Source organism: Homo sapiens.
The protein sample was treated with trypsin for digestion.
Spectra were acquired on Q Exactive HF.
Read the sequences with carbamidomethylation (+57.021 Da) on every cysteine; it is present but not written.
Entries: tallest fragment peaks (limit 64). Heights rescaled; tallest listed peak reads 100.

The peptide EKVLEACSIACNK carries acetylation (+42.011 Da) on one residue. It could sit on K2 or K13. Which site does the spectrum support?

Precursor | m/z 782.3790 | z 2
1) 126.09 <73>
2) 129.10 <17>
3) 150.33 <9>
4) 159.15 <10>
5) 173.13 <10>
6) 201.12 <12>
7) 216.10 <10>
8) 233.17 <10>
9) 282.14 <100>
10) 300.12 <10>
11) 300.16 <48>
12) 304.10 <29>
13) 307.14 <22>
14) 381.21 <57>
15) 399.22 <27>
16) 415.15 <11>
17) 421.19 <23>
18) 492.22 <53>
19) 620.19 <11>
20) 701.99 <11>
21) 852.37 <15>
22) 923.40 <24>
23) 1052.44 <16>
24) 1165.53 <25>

Answer: K2 (EK(ac)VLEACSIACNK). A fit to b2 at 300.16, b3 at 399.22 and y4 at 492.22 is obtained with K2 and not with K13.

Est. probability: 99%
Peak annotations:
mz,ion
421.19,y3
492.22,y4
852.37,y7
923.40,y8
1052.44,y9
1165.53,y10
300.16,b2
399.22,b3
129.10,y1-H2O
282.14,b2-H2O
381.21,b3-H2O
173.13,int(SI-CO)
201.12,int(SI)
126.09,imm K(ac)-NH3